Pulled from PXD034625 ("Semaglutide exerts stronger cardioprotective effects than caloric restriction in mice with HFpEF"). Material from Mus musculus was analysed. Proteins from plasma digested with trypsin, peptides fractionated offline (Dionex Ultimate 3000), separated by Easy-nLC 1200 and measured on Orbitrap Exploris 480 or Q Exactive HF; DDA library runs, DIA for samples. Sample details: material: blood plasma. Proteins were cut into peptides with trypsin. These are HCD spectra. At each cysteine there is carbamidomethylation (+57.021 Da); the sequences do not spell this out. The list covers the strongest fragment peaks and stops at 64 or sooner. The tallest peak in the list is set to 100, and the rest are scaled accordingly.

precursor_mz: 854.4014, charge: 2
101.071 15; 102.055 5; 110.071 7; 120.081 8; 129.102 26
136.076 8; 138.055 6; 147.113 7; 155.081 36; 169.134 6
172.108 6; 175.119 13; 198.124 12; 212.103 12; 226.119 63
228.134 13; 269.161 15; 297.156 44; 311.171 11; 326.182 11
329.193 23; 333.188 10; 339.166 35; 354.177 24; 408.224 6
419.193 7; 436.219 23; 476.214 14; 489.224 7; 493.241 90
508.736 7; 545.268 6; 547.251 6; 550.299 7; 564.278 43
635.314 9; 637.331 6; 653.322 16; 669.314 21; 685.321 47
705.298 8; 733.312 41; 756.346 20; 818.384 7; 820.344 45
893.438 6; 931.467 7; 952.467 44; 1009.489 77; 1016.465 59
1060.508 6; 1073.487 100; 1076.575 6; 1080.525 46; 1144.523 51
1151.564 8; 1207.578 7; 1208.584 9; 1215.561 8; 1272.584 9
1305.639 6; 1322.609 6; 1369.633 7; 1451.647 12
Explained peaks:
- y1 +R, 175.119
- y3 +GT, 333.188
- y5 +PD, 545.268
- y6 +C, 705.298
- y7 +L, 818.384
- y8 +L, 931.467
- y9 +E, 1060.508
- y10 +F, 1207.578
- y11 +D, 1322.609
- y12 +E, 1451.647
- imm. Q, 101.071
- imm. E, 102.055
- imm. F, 120.081
- y10 M+1, 1208.584
Best hit: KQEDFELLCPDGTR
Confidence in the match: 90%
PTMs: only the fixed ones | Molecular formula: C72H114N20O26S | Share of listed intensity explained: 9% | Precursor neutral mass: 1706.788 Da | Cleavage: one end was not made by the enzyme | Residues the ladder does not order: K1-Q2, P10-D11, G12-T13